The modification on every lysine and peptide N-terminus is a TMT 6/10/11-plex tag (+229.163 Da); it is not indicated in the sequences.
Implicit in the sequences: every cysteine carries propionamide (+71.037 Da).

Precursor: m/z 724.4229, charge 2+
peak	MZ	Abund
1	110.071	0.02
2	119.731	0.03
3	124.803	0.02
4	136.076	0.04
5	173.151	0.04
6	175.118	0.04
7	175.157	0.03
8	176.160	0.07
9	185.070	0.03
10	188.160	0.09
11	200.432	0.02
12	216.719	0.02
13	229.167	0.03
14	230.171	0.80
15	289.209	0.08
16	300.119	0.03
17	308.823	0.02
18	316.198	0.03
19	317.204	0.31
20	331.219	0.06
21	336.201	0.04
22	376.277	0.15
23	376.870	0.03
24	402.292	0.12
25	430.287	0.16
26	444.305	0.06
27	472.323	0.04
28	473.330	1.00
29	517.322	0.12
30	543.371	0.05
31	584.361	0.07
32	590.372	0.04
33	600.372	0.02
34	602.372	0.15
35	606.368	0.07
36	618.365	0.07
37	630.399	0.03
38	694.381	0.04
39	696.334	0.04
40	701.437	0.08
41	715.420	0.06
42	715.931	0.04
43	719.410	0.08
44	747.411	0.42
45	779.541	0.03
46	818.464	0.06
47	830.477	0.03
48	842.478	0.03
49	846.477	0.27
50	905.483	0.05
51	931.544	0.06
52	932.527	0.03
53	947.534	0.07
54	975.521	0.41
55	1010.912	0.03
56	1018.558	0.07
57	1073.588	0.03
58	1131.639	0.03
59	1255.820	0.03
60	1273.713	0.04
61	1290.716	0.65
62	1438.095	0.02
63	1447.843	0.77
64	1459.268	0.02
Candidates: {"SLSTEVEPK": "99%"}
Theoretical neutral mass: 1446.8336 Da; Matched intensity: 71%; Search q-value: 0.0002; Species: Mus musculus; Measured neutral mass: 1446.831 Da; Stretches of unproven order: none
Ions assigned: 473.330 is y2; 230.171 is intact tag; 1447.843 is precursor; 747.411 is b5; 975.521 is b7; 317.204 is b1; 846.477 is b6; 430.287 is b2; 376.277 is y1; 602.372 is y3; 402.292 is a2; 517.322 is b3; 289.209 is a1; 701.437 is y4; 719.410 is a5; 618.365 is b4; 1018.558 is y7; 584.361 is y3-H2O; 931.544 is y6; 715.420 is precursor-H2O++; 590.372 is a4; 1131.639 is y8; 830.477 is y5

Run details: The sample was prepared from Mus musculus. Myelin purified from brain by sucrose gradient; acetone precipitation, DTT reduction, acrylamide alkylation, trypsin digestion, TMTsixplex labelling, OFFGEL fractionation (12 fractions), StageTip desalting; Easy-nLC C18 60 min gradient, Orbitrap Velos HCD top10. Conditions of this sample: material: brain myelin; mixed conditions: wild type and FA2H knockout at 6, 13 and 17 months. Protease for the digest: trypsin. Instrument: LTQ Orbitrap Velos. Peaks come from MaxQuant's processed lists, in which most multiply charged fragments are given as 1+.